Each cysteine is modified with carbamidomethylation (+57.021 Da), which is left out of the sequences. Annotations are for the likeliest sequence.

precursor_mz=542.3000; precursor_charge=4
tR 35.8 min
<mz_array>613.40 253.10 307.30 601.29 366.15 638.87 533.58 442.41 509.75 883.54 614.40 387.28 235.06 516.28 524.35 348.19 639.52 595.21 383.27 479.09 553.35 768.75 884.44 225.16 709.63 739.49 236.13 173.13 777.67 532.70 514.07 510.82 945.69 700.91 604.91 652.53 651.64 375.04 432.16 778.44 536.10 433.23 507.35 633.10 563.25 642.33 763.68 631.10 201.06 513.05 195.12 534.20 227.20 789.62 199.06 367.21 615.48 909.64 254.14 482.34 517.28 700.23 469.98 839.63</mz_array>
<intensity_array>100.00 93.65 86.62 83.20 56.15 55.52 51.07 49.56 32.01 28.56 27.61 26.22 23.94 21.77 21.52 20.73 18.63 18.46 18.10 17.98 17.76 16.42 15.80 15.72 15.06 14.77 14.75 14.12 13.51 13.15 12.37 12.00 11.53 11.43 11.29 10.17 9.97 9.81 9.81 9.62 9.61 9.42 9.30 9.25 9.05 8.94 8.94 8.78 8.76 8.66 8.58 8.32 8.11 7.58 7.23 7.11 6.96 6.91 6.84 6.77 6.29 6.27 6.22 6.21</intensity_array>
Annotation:
ion	m/z
y3 +VIR	387.28
y4 +E	516.28
y5 +P	613.40
y5++	307.30
y9++	532.70
y15+++	601.29
y16+++ +I	638.87
b2 +DH	253.10
b3 +I	366.15
b13++	777.67
b2-H2O	235.06
b3-H2O	348.19
a2	225.16
b3 13C	367.21
y4 13C	517.28
y5 13C	614.40
Proposed peptide: DHIILRPQEISNHPEVIR [firm]
PTMs: none | Chemical formula: C95H156N30O28 | Error: +0.2 ppm | Cleavages seen: 6 of 17

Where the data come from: The sample was obtained from Cutibacterium granulosum DSM 20700. Protein cleavage by trypsin. Fragment spectra were generated by CID and measured on Orbitrap Fusion Lumos. Fragment tolerance: 0.5 m/z.